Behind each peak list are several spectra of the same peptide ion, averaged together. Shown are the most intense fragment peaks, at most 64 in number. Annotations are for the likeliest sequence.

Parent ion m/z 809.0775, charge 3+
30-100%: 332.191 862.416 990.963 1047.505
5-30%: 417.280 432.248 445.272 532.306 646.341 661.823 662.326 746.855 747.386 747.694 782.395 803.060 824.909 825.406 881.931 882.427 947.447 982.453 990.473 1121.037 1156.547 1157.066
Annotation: y4 at 432.25, y6 at 646.34, y7 at 747.39, y8 at 862.42, y9 at 990.47, y13^2 at 746.86, y14^2 at 824.91, y15^2 at 881.93, y16^2 at 947.45, y17^2 at 990.96, y18^2 at 1047.51, y19^2 at 1121.04, y19^3 at 747.69, y20^2 at 1156.55, b3 at 332.19, b4 at 445.27, b5 at 532.31, b11^2 at 661.82, b13^2 at 782.40, y17-NH3^2 at 982.45, a4 at 417.28, precursor-H2O^3 at 803.06, b11^2 M+1 at 662.33, y14^2 M+1 at 825.41, y15^2 M+1 at 882.43, y20^2 M+1 at 1157.07
Putative IDs: {"LAFISMNRPEYLQDTDVVSAR": "99%"}
Mods: none; Chemical formula: C106H169N29O34S; Matched intensity: 100%; Residues whose order the peaks leave open: P9-Y11, D16-V17, V18-R21

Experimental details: Sample origin: Zea mays. Peptide fragmentation: CID.